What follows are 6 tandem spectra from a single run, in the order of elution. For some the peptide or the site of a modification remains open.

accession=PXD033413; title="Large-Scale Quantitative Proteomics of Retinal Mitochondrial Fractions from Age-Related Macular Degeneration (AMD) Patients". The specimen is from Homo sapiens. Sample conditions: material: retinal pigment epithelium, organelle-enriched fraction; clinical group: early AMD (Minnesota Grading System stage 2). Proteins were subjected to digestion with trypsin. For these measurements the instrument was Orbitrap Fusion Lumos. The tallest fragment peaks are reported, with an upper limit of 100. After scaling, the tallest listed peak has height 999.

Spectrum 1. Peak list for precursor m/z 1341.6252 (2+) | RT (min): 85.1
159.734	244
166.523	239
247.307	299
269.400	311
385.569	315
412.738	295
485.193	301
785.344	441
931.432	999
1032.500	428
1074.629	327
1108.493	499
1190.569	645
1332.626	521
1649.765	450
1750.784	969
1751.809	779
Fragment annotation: -
Possible identities: none found

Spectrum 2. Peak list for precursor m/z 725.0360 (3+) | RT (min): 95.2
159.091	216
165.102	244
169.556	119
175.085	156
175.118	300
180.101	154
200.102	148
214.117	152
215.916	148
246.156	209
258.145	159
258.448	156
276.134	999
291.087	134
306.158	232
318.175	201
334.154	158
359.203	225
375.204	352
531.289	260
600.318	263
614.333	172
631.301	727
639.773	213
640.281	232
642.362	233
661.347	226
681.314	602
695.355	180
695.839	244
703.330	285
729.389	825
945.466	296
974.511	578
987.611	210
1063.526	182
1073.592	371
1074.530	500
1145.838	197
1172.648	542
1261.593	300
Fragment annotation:
| m/z | ion |
|---|---|
| 175.118 | y1 +R |
| 359.203 | y3 +PS |
| 531.289 | y5 +TA |
| 729.389 | y7 +PT |
| 945.466 | y9 +ES |
| 214.117 | b2 +VN |
| 600.318 | b5 +LC[Carbamidomethyl]L |
| 258.145 | internal ASV |
Possible identities:
1. VNLC[Carbamidomethyl]LLQASVEESPTTAPSR at M+1, probability 90%
Mods: carbamidomethylation on C4; Calculated mass: 2171.0892 Da; Species: Homo sapiens

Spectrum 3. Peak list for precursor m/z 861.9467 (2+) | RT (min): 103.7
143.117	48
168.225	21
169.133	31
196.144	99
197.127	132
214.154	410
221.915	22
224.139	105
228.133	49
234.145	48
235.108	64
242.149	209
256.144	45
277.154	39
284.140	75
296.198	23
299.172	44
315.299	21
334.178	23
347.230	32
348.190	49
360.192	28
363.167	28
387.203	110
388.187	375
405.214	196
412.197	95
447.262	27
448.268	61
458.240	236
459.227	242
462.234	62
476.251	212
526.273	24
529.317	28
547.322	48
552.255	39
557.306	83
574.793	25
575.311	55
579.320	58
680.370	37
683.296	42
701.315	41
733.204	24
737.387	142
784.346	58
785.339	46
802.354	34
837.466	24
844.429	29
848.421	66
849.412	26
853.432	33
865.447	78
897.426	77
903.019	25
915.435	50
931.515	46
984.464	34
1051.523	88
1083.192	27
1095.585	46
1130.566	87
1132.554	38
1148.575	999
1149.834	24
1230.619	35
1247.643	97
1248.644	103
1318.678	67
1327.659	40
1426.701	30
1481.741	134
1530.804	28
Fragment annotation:
| m/z | ion |
|---|---|
| 234.145 | y2 +SK |
| 347.230 | y3 +L |
| 579.320 | y5 +MT |
| 680.370 | y6 +T |
| 737.387 | y7 +G |
| 865.447 | y8 +Q |
| 1051.523 | y9 +W |
| 526.273 | y9²⁺ |
| 1148.575 | y10 +P |
| 574.793 | y10²⁺ |
| 1247.643 | y11 +V |
| 1318.678 | y12 +A |
| 1481.741 | y13 +Y |
| 242.149 | b2 +QI |
| 405.214 | b3 +Y |
| 476.251 | b4 +A |
| 575.311 | b5 +V |
| 360.192 | y7-H2O²⁺ |
| 848.421 | y8-NH3 |
| 1130.566 | y10-H2O |
| 1230.619 | y11-NH3 |
| 224.139 | b2-H2O |
| 387.203 | b3-H2O |
| 388.187 | b3-NH3 |
| 458.240 | b4-H2O |
| 459.227 | b4-NH3 |
| 557.306 | b5-H2O |
| 214.154 | a2 |
| 547.322 | a5 |
| 853.432 | p-NH3²⁺ |
| 169.133 | internal VP-CO |
| 197.127 | internal VP |
| 235.108 | internal YA |
| 256.144 | internal PW-CO |
| 277.154 | internal IY |
| 284.140 | internal PW |
| 334.178 | internal YAV |
| 348.190 | internal IYA |
| 412.197 | internal PWQ |
| 447.262 | internal IYAV |
| 1248.644 | y11 isotope |
Possible identities:
1. QIYAVPWQGTMTLSK, probability 99%
Mods: none; Calculated mass: 1721.8811 Da; Precursor error: -1.3 ppm; Species: Homo sapiens

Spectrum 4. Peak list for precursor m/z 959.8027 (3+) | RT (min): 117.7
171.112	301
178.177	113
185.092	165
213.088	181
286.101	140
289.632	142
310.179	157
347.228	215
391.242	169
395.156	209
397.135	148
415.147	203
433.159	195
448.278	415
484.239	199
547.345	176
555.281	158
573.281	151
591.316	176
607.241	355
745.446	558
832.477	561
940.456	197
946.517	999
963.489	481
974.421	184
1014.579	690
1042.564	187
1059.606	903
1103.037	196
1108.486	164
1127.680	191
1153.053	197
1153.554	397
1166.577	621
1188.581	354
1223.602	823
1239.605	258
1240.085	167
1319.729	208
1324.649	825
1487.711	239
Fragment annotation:
| m/z | ion |
|---|---|
| 347.228 | y3 +SIK |
| 448.278 | y4 +T |
| 547.345 | y5 +V |
| 745.446 | y7 +PT |
| 832.477 | y8 +S |
| 946.517 | y9 +N |
| 1059.606 | y10 +L |
| 963.489 | y17²⁺ |
| 1153.053 | y20²⁺ +TYD |
| 1188.581 | y21²⁺ +A |
| 171.112 | b2 +GL |
| 573.281 | b6 |
| 1042.564 | y10-NH3 |
| 484.239 | b5-H2O |
| 555.281 | b6-H2O |
| 185.092 | internal SP |
| 213.088 | internal DP |
| 1153.554 | y20²⁺ isotope |
Possible identities:
1. GLETTATYDPETQEFILNSPTVTSIK, carrying a sodium ion in place of a proton (+21.982 Da) at an undetermined site, probability 40%

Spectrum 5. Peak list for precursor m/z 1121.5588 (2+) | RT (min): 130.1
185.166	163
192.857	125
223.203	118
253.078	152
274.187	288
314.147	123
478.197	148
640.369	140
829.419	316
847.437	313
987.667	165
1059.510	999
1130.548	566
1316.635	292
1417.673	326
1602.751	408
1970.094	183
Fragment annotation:
| m/z | ion |
|---|---|
| 847.437 | y6 |
| 1059.510 | y8 +PD |
| 1130.548 | y9 +A |
| 1316.635 | y10 +W |
| 1417.673 | y11 +T |
| 1602.751 | y13 +GQ |
| 640.369 | b6 |
| 829.419 | y6-H2O |
| 185.166 | a2 |
| 314.147 | internal QGQ |
Possible identities:
1. LVEGLQGQTWAPDW[Oxidation]VEELR, probability 35%

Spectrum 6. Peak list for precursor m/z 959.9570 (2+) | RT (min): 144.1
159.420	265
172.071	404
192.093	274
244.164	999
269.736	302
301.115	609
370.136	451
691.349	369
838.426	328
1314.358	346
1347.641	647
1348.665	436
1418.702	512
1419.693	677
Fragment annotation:
| m/z | ion |
|---|---|
| 244.164 | y2 +PK |
| 691.349 | y6 |
| 838.426 | y7 +F |
| 1347.641 | y11 |
| 1418.702 | y12 +A |
| 172.071 | b2 +NG |
| 301.115 | b3 +E |
| 370.136 | b4-H2O |
Possible identities:
1. NGESIASFFQFFGGWPK, probability 90%
Mods: none; Calculated mass: 1917.9050 Da; Precursor error: -2.9 ppm; Species: Homo sapiens